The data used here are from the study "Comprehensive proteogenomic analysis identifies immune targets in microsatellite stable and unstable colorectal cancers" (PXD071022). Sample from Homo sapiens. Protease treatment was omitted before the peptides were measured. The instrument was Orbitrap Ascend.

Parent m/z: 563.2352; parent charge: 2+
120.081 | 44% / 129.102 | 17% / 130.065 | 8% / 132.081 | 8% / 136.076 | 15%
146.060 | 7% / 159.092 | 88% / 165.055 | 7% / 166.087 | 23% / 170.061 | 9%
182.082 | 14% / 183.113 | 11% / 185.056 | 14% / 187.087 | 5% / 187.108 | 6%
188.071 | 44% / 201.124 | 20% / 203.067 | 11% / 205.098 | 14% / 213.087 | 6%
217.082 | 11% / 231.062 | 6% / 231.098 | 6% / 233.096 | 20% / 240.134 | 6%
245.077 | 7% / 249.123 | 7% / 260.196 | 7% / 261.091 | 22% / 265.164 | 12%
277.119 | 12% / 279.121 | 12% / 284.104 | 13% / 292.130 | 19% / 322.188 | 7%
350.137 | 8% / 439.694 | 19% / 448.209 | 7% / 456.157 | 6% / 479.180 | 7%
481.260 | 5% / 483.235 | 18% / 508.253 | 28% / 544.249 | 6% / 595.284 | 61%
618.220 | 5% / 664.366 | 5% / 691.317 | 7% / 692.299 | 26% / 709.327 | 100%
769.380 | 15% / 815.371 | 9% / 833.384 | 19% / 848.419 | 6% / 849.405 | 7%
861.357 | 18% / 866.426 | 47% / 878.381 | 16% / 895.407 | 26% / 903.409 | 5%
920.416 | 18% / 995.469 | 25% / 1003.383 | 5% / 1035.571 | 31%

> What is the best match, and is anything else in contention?
DDWNSGERF
P(correct): 0.99

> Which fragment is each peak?
120.08 is immonium F, 159.09 is immonium W, 166.09 is y1, 203.07 is a2, 231.06 is b2, 322.19 is y2, 439.69 is y7-NH3^2+, 448.21 is y7^2+, 508.25 is y4, 595.28 is y5, 618.22 is b5, 691.32 is y6-H2O, 692.30 is y6-NH3, 709.33 is y6, 878.38 is y7-NH3, 895.41 is y7